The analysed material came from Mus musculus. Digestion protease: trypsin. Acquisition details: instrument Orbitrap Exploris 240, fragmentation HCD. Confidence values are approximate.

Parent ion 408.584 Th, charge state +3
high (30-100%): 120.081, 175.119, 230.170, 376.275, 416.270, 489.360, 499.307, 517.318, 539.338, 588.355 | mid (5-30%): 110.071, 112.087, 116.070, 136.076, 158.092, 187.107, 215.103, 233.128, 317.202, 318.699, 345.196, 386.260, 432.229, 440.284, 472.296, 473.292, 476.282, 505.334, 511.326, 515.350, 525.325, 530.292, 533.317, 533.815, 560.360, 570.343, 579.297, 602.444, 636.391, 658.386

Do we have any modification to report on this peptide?
Yes, the peptide bears a TMT 6/10/11-plex tag on the N-terminus and a TMT 6/10/11-plex tag on K7.

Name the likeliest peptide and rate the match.
(+229.16)-SVTAPYK(+229.16) (0.98)

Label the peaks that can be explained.
136.076: imm Y
230.170: tag ion
317.202: b1
318.699: y3^2
376.275: y1
416.270: b2
499.307: b3-H2O
517.318: b3
539.338: y2
560.360: a4
570.343: b4-H2O
588.355: b4
636.391: y3

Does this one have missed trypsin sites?
No missed cleavages.